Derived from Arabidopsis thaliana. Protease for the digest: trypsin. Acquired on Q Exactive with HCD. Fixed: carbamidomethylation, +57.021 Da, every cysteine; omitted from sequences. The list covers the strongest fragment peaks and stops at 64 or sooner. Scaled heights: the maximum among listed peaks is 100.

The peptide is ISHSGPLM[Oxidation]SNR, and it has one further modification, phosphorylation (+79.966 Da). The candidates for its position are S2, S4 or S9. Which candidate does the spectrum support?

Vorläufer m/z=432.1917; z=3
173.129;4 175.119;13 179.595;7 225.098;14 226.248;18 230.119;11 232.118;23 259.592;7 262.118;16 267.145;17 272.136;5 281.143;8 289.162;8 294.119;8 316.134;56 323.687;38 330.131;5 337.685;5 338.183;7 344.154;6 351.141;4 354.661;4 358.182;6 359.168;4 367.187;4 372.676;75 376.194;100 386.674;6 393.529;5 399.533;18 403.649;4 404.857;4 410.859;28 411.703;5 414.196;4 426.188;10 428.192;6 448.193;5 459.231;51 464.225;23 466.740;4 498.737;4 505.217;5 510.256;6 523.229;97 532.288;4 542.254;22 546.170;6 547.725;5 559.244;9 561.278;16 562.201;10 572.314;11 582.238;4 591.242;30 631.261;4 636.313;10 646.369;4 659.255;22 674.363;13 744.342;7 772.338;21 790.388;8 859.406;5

The site is S4, and the peptide is written ISHS[Phospho]GPLM[Oxidation]SNR. It is S4, and not S2, that fits b3 at 338.183 and y9²⁺ at 547.725. The assignment to S4 agrees with y3 at 376.194, y4 at 523.229 and b6 at 659.255, while the assignment to S9 does not.

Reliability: 0.99
Peak labels:
- a2, 173.129
- y1, 175.119
- y3-H2O²⁺, 179.595
- int. SH, 225.098
- y4-CH4SO²⁺, 230.119
- y4²⁺, 262.118
- y2-NH3, 272.136
- b6-H3PO4²⁺, 281.143
- y2, 289.162
- b6²⁺, 330.131
- b7-H3PO4²⁺, 337.685
- b3, 338.183
- y3-H2O, 358.182
- y3-NH3, 359.168
- y6²⁺, 367.187
- y3, 376.194
- b7²⁺, 386.674
- precursor-H3PO4³⁺, 399.533
- precursor-CH4SO³⁺, 410.859
- precursor-H2O³⁺, 426.188
- y4-CH4SO, 459.231
- b5-H3PO4, 464.225
- y9-H3PO4²⁺, 498.737
- y4-H2O, 505.217
- y4, 523.229
- y10-H3PO4²⁺, 542.254
- y9²⁺, 547.725
- y10-CH4SO²⁺, 559.244
- b6-H3PO4, 561.278
- b5, 562.201
- y5-CH4SO, 572.314
- y10-H2O²⁺, 582.238
- y10²⁺, 591.242
- a6, 631.261
- y5, 636.313
- b6, 659.255
- b7-H3PO4, 674.363
- a7, 744.342
- b7, 772.338
- y7, 790.388
- y8-H3PO4, 859.406